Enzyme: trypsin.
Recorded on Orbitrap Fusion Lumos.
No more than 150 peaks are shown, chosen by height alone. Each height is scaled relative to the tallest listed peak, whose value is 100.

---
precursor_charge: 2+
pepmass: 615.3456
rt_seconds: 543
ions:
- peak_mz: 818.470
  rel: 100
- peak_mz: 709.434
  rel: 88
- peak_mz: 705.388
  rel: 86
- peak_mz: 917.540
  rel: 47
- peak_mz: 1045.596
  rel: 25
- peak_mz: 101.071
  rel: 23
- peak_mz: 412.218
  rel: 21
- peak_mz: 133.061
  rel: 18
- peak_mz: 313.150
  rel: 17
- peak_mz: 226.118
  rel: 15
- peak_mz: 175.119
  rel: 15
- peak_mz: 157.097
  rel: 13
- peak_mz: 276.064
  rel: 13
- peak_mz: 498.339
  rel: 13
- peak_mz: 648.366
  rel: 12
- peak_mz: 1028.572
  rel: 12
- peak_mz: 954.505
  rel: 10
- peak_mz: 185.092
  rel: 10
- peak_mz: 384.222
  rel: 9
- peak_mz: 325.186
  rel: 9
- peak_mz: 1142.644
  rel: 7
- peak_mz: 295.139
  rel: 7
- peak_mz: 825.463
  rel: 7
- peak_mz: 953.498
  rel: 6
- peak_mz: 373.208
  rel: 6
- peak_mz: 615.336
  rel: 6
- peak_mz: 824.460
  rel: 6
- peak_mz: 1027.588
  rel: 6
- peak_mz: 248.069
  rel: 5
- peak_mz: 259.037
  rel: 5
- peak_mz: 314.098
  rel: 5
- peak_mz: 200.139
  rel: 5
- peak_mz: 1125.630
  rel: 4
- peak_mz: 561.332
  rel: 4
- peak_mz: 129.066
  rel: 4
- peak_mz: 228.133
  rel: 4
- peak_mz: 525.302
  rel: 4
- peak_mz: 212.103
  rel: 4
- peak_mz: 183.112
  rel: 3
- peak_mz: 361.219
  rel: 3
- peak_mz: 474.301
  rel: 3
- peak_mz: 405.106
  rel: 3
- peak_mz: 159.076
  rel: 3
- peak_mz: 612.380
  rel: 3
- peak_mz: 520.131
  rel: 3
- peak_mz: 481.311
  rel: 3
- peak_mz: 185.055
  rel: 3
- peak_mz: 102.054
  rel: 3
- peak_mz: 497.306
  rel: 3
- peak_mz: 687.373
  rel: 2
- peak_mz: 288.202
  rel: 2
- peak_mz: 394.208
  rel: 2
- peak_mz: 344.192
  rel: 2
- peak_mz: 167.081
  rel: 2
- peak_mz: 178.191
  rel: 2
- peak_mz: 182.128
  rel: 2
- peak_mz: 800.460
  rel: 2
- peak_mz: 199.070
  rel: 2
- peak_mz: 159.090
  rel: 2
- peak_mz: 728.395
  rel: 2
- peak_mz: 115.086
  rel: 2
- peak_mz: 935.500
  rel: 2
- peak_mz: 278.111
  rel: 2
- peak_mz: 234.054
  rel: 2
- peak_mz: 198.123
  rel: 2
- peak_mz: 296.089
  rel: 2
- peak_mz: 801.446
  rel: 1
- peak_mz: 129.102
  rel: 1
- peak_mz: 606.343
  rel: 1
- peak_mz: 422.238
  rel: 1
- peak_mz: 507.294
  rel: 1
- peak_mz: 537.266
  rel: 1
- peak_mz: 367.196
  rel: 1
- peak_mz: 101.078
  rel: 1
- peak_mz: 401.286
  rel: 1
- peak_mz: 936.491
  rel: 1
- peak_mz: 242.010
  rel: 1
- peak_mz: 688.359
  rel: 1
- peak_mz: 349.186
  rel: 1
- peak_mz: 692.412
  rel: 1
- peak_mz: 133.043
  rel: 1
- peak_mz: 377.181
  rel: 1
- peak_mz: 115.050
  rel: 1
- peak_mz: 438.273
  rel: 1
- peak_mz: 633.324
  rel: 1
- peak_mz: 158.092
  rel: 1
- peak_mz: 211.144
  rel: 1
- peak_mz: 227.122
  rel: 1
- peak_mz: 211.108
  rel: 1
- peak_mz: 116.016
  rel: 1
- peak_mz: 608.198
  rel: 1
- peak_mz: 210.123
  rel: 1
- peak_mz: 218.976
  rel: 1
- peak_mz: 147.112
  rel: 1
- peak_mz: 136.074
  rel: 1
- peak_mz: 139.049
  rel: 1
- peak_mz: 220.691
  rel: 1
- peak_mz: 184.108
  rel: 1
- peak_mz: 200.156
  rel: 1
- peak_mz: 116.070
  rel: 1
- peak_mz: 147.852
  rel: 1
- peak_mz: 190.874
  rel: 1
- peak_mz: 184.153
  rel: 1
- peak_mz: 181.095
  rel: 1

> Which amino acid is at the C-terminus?
Arginine, symbol R.

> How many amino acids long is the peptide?
12 residues long.

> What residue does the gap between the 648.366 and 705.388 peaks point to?
The two peaks differ by 57.022; this matches glycine (G), residue mass 57.021.

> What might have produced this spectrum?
{"SPQVLGSSLSVR": "99%"}

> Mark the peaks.
imm(Q) at 101.071, a2 at 157.097, y1-NH3 at 158.092, b2-H2O at 167.081, y1 at 175.119, b2 at 185.092, int(PQ-CO) at 198.123, int(QV-CO) at 200.139, int(PQ) at 226.118, int(PQ) isotope at 227.122, int(QV) at 228.133, b3-H2O at 295.139, b3 at 313.150, int(PQV) at 325.186, y3-NH3 at 344.192, y3 at 361.219, a4 at 384.222, b4-H2O at 394.208, b4 at 412.218, int(PQVL) at 438.273, y4 at 474.301, a5 at 497.306, b5-H2O at 507.294, b5 at 525.302, y5 at 561.332, precursor-H2O^2+ at 606.343, y6 at 648.366, y7-H2O at 687.373, y7-NH3 at 688.359, y7 at 705.388, y8-H2O at 800.460, y8-NH3 at 801.446, y8 at 818.470, y9 at 917.540, y10-H2O at 1027.588, y10-NH3 at 1028.572, y10 at 1045.596, y11-NH3 at 1125.630, y11 at 1142.644
Likely interfering peptide: DC(cam)EDPNPLIR, charge 2, m/z 614.78; its peaks: b2 at 276.064, y2 at 288.202, y3 at 401.286, b3 at 405.106, y4 at 498.339, b4 at 520.131, y5 at 612.380, y6 at 709.434, y7 at 824.460, y8 at 953.498